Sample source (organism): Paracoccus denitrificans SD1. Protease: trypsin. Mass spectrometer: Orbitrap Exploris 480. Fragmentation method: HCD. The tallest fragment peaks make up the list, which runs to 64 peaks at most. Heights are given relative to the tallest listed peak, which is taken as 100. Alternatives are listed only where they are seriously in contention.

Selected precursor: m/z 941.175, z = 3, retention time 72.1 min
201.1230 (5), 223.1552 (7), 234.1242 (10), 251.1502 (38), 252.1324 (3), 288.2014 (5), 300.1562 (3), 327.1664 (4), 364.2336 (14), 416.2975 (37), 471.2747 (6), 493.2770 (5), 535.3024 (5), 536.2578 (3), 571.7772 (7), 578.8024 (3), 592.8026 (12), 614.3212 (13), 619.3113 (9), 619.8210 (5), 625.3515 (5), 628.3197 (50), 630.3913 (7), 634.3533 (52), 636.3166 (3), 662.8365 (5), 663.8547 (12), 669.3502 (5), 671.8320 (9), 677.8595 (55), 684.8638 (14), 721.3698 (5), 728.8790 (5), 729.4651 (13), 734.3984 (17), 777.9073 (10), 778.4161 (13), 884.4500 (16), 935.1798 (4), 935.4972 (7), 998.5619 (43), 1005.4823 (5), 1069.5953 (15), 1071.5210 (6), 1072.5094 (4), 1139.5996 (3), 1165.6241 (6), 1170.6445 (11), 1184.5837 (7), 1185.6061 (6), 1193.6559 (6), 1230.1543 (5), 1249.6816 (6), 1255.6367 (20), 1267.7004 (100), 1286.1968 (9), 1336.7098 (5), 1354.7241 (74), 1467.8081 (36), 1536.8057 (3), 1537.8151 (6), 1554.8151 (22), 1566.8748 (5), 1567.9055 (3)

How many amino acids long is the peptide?
26 residues.

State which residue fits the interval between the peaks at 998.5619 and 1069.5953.
The gap amounts to 71.0334; the matching residue is alanine (A) at residue mass 71.0371.

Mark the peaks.
416.2975 (y3 +IRK), 630.3913 (y5 +VD), 729.4651 (y6 +V), 471.2747 (y8^2+ +PD), 998.5619 (y9 +G), 1069.5953 (y10 +A), 535.3024 (y10^2+), 1170.6445 (y11 +T), 1267.7004 (y12 +P), 634.3533 (y12^2+), 1566.8748 (y15 +VLS), 1286.1968 (y24^2+), 251.1502 (b2 +LH), 364.2336 (b3 +L), 493.2770 (b4 +E), 1071.5210 (b9), 536.2578 (b9^2+), 1184.5837 (b10 +L), 592.8026 (b10^2+), 1255.6367 (b11 +A), 628.3197 (b11^2+), 1354.7241 (b12 +V), 677.8595 (b12^2+), 1467.8081 (b13 +L), 734.3984 (b13^2+), 1554.8151 (b14 +S), 777.9073 (b14^2+), 1249.6816 (y12-18), 625.3515 (y12-18^2+), 619.3113 (b11-18^2+), 1336.7098 (b12-18), 669.3502 (b12-17^2+), 1536.8057 (b14-18), 1537.8151 (b14-17), 223.1552 (a2), 935.1798 (precursor-18^3+), 935.4972 (precursor-17^3+), 201.1230 (int(LS)), 300.1562 (int(LEG)), 327.1664 (int(PTAG)), 778.4161 (b14^2+ isotope)

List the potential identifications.
LHLEGKDYDLAVLSPTAGPDVVDIRK, firm